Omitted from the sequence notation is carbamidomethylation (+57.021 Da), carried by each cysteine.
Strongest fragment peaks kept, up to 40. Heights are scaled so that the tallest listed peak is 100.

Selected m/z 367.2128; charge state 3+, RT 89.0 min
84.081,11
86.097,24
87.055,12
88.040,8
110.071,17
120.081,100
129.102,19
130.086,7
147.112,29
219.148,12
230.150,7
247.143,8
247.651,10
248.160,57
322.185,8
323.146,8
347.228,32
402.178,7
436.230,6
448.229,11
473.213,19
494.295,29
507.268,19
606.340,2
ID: NAHLAVFVTK
Confidence in the match: very strong
Molecular formula: C51H82N14O13 | Calculated monoisotopic mass: 1098.6186 Da | Error: -1.8 ppm | Bonds covered: 7 of 9 | Protein: Propionyl-CoA:succinate CoA transferase (scpC, Q88RH5) | Organism: Pseudomonas putida | Observed mass: 1098.617 Da
Peaks accounted for: immonium F at 120.081, y2 at 248.160, y3 at 347.228, y4 at 494.295, y1 at 147.112, immonium L/I at 86.097, y1-H2O at 129.102, b5 at 507.268, immonium H at 110.071, a1 at 87.055, internal-VF-CO at 219.148, immonium K-NH3 at 84.081, y4++ at 247.651, b3 at 323.146, internal-VF at 247.143, internal-AHL at 322.185, y2-H2O at 230.150, y1-NH3 at 130.086, b4 at 436.230, b6 at 606.340

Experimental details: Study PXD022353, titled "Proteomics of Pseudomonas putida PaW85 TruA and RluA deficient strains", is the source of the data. The sample was obtained from Pseudomonas putida KT2440. Conditions of this sample: strain: PaW85 (KT2440 isogenic); material: whole cells; genotype: wild type; medium: M9 glucose + casamino acids; time: mid-log phase. The peptides result from digestion with trypsin. Note that the instrument was LTQ Orbitrap XL.